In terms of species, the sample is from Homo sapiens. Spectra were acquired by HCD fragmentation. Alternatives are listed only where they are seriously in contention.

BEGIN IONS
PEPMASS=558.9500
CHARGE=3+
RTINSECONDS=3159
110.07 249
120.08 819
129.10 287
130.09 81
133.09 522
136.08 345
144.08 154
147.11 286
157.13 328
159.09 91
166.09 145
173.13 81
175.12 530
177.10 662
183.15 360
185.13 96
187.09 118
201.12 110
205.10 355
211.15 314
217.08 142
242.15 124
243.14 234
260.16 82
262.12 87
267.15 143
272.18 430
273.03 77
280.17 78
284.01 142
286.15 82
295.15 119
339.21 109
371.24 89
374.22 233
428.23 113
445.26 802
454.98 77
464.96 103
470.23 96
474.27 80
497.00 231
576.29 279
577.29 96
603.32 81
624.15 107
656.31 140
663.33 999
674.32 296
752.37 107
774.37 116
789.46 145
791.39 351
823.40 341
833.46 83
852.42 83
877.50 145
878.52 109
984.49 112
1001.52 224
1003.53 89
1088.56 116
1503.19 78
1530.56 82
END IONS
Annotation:
663.33,y6
120.08,immonium F
445.26,y4
177.10,a2
175.12,y1
183.15,internal-PL-CO
205.10,b2
791.39,y7
211.15,internal-PL
674.32,b7
576.29,y5
374.22,y3
1001.52,y9
656.31,b7-H2O
242.15,internal-LQ
774.37,y7-NH3
1088.56,y10
428.23,y4-NH3
984.49,y9-NH3
201.12,internal-LS
339.21,internal-PLQ
262.12,b3
286.15,y2-NH3
173.13,internal-LS-CO
Rank 1: GFGDPLSPLQSMAAQR
P(correct): 0.99
Modifications: none | Formula: C72H115N21O23S | Explained intensity: 54% | Taxon: Homo sapiens | Order taken from the database: G1-F2, D4-L6, P8-L9, A14-Q15